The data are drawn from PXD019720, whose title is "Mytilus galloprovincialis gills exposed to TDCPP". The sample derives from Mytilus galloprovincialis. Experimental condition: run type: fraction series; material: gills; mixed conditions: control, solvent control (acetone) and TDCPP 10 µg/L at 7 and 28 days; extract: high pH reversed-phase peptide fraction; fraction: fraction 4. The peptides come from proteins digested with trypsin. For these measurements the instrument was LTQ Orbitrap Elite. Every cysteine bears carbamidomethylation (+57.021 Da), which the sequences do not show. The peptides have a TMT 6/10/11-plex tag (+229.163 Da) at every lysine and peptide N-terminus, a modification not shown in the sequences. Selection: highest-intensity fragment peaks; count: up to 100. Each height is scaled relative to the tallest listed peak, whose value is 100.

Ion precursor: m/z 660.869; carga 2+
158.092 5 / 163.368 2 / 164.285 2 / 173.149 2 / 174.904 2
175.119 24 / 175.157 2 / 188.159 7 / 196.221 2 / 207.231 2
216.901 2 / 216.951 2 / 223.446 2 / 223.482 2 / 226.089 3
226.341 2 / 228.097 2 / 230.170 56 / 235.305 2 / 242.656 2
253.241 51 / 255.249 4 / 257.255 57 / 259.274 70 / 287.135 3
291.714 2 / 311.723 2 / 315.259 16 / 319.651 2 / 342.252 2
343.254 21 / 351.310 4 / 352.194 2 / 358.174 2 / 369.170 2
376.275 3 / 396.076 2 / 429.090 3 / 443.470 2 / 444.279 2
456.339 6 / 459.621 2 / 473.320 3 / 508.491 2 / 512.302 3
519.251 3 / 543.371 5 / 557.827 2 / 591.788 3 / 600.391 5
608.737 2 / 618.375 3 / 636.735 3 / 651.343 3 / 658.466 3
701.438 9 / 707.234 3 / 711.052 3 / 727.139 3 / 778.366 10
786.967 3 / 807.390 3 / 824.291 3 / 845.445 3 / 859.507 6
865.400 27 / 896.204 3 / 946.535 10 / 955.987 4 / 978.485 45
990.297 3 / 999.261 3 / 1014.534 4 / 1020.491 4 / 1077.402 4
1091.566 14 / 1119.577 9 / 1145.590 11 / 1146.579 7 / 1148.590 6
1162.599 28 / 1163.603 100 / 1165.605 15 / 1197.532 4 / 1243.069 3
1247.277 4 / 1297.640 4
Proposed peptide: IISGTTGSAER
Certainty: 0.90
Not ruled out: LISGTTGSAER (0.05)
The sequence fits with Ile and with Leu.
Molecular formula: C52[13C]4H98N15[15N]O20; Residues whose order the peaks leave open: A9-E10
Matched peaks for the leading candidate: 230.170 tag ion, 978.485 y10, 865.400 y9, 175.119 y1, 343.254 b1, 315.259 a1, 946.535 b8, 778.366 y8, 701.438 b5, 456.339 b2, 859.507 b7, 600.391 b4, 543.371 b3, 158.092 y1-NH3, 287.135 y2-NH3, 519.251 y5, 358.174 y3-NH3